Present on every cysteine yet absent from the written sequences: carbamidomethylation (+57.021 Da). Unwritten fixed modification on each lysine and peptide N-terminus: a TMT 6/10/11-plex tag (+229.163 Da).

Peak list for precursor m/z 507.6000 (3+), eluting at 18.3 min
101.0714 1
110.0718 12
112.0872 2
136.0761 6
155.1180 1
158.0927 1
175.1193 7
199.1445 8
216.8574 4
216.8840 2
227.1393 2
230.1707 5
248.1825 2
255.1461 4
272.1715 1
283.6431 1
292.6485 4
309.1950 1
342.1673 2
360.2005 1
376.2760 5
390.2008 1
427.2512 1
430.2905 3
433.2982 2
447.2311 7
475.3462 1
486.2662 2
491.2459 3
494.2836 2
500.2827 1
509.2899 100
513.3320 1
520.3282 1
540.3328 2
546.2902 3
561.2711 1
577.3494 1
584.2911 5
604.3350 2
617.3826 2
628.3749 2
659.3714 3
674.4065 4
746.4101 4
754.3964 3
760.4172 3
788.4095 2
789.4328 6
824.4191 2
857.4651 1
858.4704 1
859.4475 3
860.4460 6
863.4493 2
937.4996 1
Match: M[Oxidation]NLYGIHSGQR (0.99)
Modified residues: oxidation on M1; Theoretical neutral mass: 1519.7768 Da; Precursor mass error: +0.9 ppm; Share of listed intensity explained: 28%; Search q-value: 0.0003; Stretches of unproven order: M1-N2, G9-Q10
Labelled peaks: y1 175.1193; y3 360.2005; y4 447.2311; y5 584.2911; y5++ 292.6485; y7 754.3964; b2 491.2459; b3 604.3350; b5 824.4191; b6 937.4996; y1-NH3 158.0927; y5-H2O++ 283.6431; b2-CH4SO 427.2512; b3-CH4SO 540.3328; b5-CH4SO 760.4172; precursor-CH4SO+++ 486.2662; imm(Q) 101.0714; imm(H) 110.0718; imm(R-NH3) 112.0872; imm(Y) 136.0761; whole tag 230.1707

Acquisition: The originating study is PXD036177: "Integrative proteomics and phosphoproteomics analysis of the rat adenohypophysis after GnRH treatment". Sample: Rattus norvegicus. Sample details: material: adenohypophysis; multiplexed conditions: negative control and GnRH (gonadorelin) treated. Enzyme used for proteolysis: trypsin. Tandem mass spectra were obtained on Q Exactive HF by means of HCD fragmentation.